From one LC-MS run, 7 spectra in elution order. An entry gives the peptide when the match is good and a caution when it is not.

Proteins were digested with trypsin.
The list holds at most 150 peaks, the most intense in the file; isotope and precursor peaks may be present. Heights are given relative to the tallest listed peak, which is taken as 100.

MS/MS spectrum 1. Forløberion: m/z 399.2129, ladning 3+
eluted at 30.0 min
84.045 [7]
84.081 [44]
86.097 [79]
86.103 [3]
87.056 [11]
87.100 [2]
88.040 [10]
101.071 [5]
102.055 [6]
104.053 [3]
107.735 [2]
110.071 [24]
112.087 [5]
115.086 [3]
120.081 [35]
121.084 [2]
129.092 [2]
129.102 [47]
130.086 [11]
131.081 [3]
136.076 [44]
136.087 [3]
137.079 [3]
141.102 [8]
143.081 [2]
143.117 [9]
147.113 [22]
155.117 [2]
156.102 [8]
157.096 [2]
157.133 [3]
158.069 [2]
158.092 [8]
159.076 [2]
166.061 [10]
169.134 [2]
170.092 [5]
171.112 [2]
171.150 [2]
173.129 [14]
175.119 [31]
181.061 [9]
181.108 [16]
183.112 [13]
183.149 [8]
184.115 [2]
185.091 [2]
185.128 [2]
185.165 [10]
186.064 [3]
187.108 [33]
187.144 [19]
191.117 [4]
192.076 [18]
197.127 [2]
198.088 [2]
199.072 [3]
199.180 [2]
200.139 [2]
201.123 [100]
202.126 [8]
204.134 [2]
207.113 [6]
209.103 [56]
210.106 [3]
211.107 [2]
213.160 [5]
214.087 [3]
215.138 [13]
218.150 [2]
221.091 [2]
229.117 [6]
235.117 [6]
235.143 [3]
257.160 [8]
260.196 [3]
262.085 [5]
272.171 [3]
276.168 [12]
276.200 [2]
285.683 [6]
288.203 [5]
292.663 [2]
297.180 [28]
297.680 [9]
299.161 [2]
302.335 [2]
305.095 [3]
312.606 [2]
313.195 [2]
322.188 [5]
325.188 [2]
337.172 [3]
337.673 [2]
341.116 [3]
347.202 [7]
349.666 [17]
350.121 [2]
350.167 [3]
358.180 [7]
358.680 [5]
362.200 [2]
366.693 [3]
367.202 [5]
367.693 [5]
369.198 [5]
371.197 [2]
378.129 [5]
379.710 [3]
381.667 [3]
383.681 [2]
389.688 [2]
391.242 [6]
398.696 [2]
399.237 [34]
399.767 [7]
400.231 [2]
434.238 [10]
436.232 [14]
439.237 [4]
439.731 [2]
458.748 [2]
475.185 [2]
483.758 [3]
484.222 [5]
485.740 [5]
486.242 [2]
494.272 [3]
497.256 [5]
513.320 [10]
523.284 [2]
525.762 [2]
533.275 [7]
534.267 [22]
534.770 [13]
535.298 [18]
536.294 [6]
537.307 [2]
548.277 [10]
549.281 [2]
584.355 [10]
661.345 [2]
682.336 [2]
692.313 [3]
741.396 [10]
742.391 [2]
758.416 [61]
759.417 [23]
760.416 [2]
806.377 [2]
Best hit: DIAHPINSATR with an M+1 precursor (99%)
Fragment annotation:
86.097	imm(L/I)
87.056	imm(N)
87.100	imm(L/I) isotope
88.040	a1+
110.071	imm(H)
112.087	imm(R-NH3)
158.092	y1-NH3+
175.119	y1+
201.123	a2+
202.126	a2+ isotope
229.117	b2+
276.168	y2+
299.161	y8+++
322.188	int(IAH)
325.188	int(PIN)
347.202	y3+
371.197	y7-NH3++
379.710	y7++
434.238	y4+
439.237	y8-H2O++
439.731	y8-NH3++
483.758	y9++
534.267	b5+
548.277	y5+
549.281	y5+ isotope
741.396	y7-NH3+
758.416	y7+
759.417	y7+ isotope
760.416	y7+ 2nd isotope

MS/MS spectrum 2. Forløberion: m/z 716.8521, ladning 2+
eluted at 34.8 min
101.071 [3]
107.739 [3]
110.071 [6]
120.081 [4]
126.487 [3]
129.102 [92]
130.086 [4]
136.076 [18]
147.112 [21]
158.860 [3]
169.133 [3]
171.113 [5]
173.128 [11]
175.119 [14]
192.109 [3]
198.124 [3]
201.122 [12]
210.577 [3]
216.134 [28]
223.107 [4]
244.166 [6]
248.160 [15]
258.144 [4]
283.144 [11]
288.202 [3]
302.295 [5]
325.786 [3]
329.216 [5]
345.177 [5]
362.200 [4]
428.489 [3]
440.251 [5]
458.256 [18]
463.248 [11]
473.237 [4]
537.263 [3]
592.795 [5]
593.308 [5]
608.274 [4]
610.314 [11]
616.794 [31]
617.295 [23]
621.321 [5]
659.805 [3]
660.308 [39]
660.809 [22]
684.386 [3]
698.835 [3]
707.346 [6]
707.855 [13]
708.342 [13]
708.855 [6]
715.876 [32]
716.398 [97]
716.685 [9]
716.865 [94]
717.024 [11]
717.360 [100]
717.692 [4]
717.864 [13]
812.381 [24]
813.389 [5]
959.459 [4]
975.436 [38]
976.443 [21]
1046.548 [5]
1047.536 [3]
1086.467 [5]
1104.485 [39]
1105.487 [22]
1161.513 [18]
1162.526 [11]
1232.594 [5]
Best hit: no peptide assigned

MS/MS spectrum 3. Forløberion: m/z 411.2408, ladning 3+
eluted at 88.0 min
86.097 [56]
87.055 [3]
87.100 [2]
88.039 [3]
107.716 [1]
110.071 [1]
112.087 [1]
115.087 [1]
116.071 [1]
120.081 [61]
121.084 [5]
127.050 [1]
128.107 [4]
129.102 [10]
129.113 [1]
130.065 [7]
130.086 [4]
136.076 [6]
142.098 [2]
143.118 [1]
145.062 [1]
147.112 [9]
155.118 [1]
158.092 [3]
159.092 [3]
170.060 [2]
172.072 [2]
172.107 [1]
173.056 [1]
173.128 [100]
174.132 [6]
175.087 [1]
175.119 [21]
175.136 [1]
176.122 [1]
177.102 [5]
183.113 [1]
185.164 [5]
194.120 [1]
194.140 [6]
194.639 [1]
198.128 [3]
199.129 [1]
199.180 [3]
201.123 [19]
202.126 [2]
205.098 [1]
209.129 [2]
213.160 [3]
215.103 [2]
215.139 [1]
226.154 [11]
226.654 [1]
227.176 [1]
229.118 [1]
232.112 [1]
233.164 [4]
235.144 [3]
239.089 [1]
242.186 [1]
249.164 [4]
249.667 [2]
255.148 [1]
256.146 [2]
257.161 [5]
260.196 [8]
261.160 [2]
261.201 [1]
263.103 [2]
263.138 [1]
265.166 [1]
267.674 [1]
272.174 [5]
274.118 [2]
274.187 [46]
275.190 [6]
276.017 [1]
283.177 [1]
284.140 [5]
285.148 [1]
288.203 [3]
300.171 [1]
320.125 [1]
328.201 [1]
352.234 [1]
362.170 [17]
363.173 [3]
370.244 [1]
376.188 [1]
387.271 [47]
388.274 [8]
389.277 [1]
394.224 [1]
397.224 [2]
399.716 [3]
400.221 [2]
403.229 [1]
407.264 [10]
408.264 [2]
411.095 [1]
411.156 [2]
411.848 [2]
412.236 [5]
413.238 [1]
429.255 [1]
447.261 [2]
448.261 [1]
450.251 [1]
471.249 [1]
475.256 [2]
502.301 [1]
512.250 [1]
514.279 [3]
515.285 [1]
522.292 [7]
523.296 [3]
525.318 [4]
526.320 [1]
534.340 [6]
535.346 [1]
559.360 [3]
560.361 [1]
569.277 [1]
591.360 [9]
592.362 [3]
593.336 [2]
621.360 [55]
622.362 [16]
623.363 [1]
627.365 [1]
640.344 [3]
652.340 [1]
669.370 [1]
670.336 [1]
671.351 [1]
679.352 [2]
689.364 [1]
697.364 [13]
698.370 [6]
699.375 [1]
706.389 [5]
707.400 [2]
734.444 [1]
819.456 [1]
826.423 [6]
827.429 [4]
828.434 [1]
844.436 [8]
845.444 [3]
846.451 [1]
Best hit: KPWIDGFIVR with an M+1 precursor (99%)
Fragment annotation:
86.097	imm(L/I)
87.100	imm(L/I) isotope
88.039	imm(D)
112.087	imm(R-NH3)
120.081	imm(F)
121.084	imm(F) isotope
129.113	imm(R)
145.062	int(DG-CO)
158.092	y1-NH3+
159.092	imm(W)
173.056	int(DG)
175.119	y1+
176.122	y1+ isotope
177.102	int(GF-CO)
185.164	int(IV-CO)
194.140	y3++
194.639	y3++ isotope
201.123	int(ID-CO)
202.126	int(ID-CO) isotope
205.098	int(GF)
209.129	b2-NH3+
213.160	int(IV)
226.154	b2+
229.118	int(ID)
233.164	int(FI-CO)
256.146	int(PW-CO)
257.161	y2-NH3+
261.160	int(FI)
267.674	y4++
272.174	int(WI-CO)
274.187	y2+
275.190	y2+ isotope
284.140	int(PW)
300.171	int(WI)
320.125	int(DGF)
370.244	y3-NH3+
387.271	y3+
388.274	y3+ isotope
389.277	y3+ 2nd isotope
394.224	b3-H2O+
397.224	int(PWI)
512.250	int(PWID)
525.318	b4+
526.320	b4+ isotope
534.340	y4+
535.346	y4+ isotope
591.360	y5+
592.362	y5+ isotope
640.344	b5+
669.370	a6+
679.352	b6-H2O+
689.364	y6-NH3+
697.364	b6+
698.370	b6+ isotope
699.375	b6+ 2nd isotope
706.389	y6+
826.423	b7-H2O+
827.429	b7-H2O+ isotope
828.434	b7-H2O+ 2nd isotope
844.436	b7+
845.444	b7+ isotope
846.451	b7+ 2nd isotope

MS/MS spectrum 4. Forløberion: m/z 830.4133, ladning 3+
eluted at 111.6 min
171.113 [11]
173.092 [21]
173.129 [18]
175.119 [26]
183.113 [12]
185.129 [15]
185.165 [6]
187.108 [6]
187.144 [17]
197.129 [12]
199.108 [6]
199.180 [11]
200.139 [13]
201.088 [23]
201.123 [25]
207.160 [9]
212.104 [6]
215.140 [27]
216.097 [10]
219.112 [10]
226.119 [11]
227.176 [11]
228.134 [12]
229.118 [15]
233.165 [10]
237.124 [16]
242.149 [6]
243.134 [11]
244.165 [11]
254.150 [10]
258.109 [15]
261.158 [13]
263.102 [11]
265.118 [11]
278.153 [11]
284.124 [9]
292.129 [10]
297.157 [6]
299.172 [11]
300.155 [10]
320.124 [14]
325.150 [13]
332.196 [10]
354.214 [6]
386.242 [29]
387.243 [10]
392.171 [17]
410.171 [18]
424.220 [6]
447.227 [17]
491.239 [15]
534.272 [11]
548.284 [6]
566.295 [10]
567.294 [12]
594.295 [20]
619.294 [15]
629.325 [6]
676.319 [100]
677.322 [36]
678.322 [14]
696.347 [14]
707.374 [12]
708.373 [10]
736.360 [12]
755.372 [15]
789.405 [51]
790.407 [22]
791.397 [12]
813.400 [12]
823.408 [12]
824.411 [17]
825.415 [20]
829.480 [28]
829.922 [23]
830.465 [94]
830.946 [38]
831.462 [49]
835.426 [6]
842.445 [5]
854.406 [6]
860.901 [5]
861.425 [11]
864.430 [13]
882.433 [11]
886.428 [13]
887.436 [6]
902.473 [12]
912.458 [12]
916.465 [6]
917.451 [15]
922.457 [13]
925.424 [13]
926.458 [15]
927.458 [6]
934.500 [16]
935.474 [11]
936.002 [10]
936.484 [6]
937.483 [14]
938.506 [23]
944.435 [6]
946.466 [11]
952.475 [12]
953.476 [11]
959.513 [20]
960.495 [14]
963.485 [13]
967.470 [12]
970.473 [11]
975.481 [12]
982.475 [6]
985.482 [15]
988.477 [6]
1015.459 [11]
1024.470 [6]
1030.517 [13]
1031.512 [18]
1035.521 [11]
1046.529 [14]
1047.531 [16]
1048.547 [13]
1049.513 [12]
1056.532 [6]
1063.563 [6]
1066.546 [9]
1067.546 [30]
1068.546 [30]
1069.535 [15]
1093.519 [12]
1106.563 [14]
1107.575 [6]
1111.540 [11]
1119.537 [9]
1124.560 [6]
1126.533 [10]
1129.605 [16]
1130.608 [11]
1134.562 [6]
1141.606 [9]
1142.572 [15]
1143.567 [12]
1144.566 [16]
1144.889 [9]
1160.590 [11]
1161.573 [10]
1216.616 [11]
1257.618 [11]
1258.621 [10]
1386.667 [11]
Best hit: FDFLAIYDGPSTNSGLIGQVC[+57.0215]GR with an M+2 precursor (90%)
Fragment annotation:
175.119	y1+
263.102	b2+
299.172	int(IGQ)
332.196	int(FLA)
392.171	y3+
410.171	b3+
447.227	int(DFLA)
491.239	y4+
566.295	a5+
567.294	a5+ isotope
594.295	b5+
619.294	y5+
676.319	y6+
677.322	y6+ isotope
678.322	y6+ 2nd isotope
707.374	b6+
708.373	b6+ isotope
789.405	y7+
790.407	y7+ isotope
902.473	y8+
959.513	y9+
967.470	b8-H2O+
985.482	b8+
1024.470	b9-H2O+
1030.517	y20-H2O++
1046.529	y10+
1047.531	y10+ isotope
1142.572	y11-H2O+
1143.567	y11-H2O+ isotope
1144.566	y11-H2O+ 2nd isotope
1160.590	y11+
1161.573	y22-H2O++

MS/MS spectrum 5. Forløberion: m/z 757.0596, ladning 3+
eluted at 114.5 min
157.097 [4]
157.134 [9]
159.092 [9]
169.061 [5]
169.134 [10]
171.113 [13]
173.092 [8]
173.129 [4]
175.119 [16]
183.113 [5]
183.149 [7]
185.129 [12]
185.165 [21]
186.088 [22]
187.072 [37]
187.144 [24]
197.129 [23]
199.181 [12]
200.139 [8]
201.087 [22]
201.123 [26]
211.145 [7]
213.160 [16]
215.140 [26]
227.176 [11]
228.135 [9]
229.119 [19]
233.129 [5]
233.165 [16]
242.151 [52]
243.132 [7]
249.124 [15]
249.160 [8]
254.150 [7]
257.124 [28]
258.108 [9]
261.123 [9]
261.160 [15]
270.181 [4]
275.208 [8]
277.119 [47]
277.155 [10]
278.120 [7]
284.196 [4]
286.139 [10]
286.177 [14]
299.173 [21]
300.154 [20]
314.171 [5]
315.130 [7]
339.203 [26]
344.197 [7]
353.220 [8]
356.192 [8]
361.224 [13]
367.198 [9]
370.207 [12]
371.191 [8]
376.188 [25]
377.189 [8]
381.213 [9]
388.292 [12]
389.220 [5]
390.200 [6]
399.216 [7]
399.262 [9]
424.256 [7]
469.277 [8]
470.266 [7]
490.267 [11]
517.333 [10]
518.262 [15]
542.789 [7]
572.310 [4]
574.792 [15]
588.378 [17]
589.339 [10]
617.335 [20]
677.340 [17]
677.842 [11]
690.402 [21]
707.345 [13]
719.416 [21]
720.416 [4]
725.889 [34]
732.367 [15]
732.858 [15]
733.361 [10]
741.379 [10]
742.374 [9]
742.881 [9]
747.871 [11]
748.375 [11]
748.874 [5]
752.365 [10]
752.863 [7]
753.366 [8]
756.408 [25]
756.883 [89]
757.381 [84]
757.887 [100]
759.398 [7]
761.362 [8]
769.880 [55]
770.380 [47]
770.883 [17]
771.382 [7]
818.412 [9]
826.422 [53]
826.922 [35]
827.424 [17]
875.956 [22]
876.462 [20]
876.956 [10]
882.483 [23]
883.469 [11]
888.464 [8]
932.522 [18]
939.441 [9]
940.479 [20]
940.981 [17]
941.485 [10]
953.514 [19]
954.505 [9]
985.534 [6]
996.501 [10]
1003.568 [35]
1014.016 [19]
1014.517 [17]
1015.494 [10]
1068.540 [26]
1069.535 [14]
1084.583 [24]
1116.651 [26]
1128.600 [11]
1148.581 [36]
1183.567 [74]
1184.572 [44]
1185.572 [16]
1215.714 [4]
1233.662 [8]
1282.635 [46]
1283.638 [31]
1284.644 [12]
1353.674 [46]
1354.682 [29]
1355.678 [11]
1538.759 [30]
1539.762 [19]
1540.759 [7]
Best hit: AGLFEVIGQAVDDAYMAELKK with an M+1 precursor (99%)
Fragment annotation:
242.151	b3+
257.124	int(GQA)
270.181	int(VIG)
275.208	y2+
286.139	int(AVD)
286.177	y5-NH3++
299.173	int(IGQ)
314.171	int(AEL)
356.192	int(GQAV)
361.224	a4+
370.207	int(IGQA)
376.188	int(FEV)
377.189	int(FEV) isotope
388.292	y3+
389.220	b4+
390.200	int(LFE)
490.267	a5+
517.333	y4+
518.262	b5+
588.378	y5+
589.339	a6+
617.335	b6+
677.340	y12++
677.842	y12++ isotope
719.416	y6+
720.416	y6+ isotope
732.367	y13-H2O++
732.858	y13-NH3++
733.361	y13-NH3++ isotope
761.362	y14-NH3++
769.880	y14++
770.380	y14++ isotope
770.883	y14++ 2nd isotope
771.382	y14++ 3rd isotope
826.422	y15++
826.922	y15++ isotope
827.424	y15++ 2nd isotope
875.956	y16++
876.462	y16++ isotope
876.956	y16++ 2nd isotope
882.483	y7+
940.479	y17++
940.981	y17++ isotope
941.485	y17++ 2nd isotope
953.514	y8+
1014.016	y18++
1014.517	y18++ isotope
1068.540	y9+
1069.535	y9+ isotope
1183.567	y10+
1184.572	y10+ isotope
1185.572	y10+ 2nd isotope
1282.635	y11+
1283.638	y11+ isotope
1284.644	y11+ 2nd isotope
1353.674	y12+
1354.682	y12+ isotope
1355.678	y12+ 2nd isotope
1538.759	y14+
1539.762	y14+ isotope
1540.759	y14+ 2nd isotope

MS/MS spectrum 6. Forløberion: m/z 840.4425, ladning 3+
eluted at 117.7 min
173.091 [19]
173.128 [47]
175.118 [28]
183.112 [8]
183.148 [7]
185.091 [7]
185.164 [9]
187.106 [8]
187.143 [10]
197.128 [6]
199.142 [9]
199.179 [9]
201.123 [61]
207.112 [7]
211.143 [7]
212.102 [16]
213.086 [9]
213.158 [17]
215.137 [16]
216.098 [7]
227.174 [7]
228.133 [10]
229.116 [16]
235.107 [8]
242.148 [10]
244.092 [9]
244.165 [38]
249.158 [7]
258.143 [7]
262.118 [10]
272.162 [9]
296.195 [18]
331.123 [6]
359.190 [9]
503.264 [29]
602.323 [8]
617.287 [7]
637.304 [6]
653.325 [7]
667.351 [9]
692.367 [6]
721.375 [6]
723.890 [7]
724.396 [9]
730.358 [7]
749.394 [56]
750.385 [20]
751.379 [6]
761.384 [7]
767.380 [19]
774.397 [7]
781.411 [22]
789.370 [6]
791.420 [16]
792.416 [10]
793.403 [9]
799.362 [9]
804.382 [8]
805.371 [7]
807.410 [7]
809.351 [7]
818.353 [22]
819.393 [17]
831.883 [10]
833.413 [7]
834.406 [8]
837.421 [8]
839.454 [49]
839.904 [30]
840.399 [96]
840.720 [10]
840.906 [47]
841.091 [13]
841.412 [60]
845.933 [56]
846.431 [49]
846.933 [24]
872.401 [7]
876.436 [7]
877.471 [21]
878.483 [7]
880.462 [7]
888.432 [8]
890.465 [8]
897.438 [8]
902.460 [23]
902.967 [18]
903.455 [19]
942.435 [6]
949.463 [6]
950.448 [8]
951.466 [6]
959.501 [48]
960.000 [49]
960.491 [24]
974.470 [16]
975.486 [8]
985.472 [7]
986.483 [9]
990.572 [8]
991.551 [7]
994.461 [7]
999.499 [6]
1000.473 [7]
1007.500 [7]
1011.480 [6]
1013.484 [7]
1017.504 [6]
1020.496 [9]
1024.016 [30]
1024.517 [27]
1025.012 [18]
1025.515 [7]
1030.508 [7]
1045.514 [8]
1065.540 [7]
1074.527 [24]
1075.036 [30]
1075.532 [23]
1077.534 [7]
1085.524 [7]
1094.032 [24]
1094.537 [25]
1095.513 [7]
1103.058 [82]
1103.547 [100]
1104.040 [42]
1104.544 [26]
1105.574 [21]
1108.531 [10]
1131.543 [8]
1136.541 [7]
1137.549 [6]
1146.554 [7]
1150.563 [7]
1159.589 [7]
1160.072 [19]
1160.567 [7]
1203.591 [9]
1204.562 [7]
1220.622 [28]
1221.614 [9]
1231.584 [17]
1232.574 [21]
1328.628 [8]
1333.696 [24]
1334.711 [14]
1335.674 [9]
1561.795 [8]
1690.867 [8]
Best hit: LSIGTENIEDILDDLKGGFEALR with an M+1 precursor (99%)
Fragment annotation:
173.128	a2+
175.118	y1+
183.112	b2-H2O+
199.179	int(IL-CO)
201.123	b2+
216.098	int(EN-CO)
227.174	int(IL)
228.133	int(NI)
229.116	int(DI)
244.092	int(EN)
258.143	int(SIG)
262.118	int(GGF)
296.195	b3-H2O+
359.190	int(SIGT)
667.351	y12++
692.367	y6+
723.890	y13++
724.396	y13++ isotope
749.394	y7+
781.411	y14++
837.421	y15-NH3++
845.933	y15++
846.431	y15++ isotope
846.933	y15++ 2nd isotope
876.436	b16-H2O++
877.471	y8+
902.460	y16++
902.967	y16++ isotope
959.501	y17++
960.000	y17++ isotope
990.572	y9+
1007.500	b19-NH3++
1024.016	y18++
1024.517	y18++ isotope
1025.012	y18++ 2nd isotope
1025.515	y18++ 3rd isotope
1065.540	y19-H2O++
1074.527	y19++
1075.036	y19++ isotope
1075.532	y19++ 2nd isotope
1094.032	y20-H2O++
1094.537	y20-H2O++ isotope
1103.058	y20++
1105.574	y10+
1150.563	y21-H2O++
1159.589	y21++
1203.591	y11-NH3+
1220.622	y11+
1333.696	y12+
1334.711	y12+ isotope
1561.795	y14+
1690.867	y15+

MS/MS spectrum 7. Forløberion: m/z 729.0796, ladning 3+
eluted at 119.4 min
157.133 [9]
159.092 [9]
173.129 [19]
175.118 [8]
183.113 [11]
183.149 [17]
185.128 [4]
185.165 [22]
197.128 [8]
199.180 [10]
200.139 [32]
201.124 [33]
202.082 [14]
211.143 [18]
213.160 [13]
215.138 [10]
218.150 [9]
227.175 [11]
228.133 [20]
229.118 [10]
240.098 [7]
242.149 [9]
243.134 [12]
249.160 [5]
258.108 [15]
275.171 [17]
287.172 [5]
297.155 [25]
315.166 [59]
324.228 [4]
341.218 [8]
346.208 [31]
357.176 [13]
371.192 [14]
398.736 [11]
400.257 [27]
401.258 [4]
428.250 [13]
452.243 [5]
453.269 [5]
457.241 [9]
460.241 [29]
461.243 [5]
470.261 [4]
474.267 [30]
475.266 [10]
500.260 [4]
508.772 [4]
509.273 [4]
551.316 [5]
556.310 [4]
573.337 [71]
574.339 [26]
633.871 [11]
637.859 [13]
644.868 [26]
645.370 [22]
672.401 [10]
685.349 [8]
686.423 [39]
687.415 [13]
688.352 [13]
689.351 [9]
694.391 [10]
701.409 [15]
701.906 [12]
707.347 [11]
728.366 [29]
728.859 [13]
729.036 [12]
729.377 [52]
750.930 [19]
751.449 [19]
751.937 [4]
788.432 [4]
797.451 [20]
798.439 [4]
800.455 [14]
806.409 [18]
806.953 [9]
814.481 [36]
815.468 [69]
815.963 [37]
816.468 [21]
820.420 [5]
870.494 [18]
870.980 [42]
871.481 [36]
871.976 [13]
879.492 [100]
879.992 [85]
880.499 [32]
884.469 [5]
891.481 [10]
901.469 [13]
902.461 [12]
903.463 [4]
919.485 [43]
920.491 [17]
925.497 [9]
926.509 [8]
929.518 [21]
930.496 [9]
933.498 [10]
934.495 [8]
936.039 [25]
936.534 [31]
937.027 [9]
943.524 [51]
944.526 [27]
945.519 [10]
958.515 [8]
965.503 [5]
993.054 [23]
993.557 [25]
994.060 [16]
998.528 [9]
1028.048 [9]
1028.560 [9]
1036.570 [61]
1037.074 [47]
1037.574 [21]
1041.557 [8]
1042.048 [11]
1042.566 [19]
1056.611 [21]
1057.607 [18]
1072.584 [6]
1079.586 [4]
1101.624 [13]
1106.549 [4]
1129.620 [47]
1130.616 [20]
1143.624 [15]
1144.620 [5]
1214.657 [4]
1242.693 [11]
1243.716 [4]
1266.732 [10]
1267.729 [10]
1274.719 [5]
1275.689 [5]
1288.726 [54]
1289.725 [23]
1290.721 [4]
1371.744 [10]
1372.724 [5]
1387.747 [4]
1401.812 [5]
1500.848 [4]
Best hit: no peptide assigned